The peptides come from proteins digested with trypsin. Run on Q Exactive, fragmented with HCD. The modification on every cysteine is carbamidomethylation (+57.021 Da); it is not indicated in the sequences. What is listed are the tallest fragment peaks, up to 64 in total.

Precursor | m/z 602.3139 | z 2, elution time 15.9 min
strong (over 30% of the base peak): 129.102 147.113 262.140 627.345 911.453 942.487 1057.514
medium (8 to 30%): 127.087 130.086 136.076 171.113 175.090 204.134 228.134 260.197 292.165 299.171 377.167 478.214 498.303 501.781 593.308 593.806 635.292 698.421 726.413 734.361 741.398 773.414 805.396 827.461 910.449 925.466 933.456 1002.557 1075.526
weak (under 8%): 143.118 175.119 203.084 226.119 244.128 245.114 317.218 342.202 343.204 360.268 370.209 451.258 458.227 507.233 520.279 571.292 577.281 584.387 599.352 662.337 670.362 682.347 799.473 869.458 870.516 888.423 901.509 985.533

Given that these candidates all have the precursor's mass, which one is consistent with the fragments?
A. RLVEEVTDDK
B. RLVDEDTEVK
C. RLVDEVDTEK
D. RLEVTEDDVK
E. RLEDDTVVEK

Choice A (RLVEEVTDDK). Matched b and y ions by option: 11 for A, 2 for B, 2 for C, 5 for D and 3 for E.

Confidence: confident
Assignments: y1-H2O = 129.102; y1-NH3 = 130.086; y1 = 147.113; y2-H2O = 244.128; y2-NH3 = 245.114; y2 = 262.140; int(LVE) = 342.202; y3 = 377.167; y4 = 478.214; b4 = 498.303; y5 = 577.281; p-H2O(2+) = 593.308; p-NH3(2+) = 593.806; a5 = 599.352; b5 = 627.345; a6 = 698.421; b6 = 726.413; b7 = 827.461; b8-NH3 = 925.466; b8 = 942.487; b9 = 1057.514
Probably co-isolated: AMTKDNNLLGK [z=2] - b2 = 203.084; y2 = 204.134; y3 = 317.218; y7 = 773.414; b8 = 888.423; y8 = 901.509; y9 = 1002.557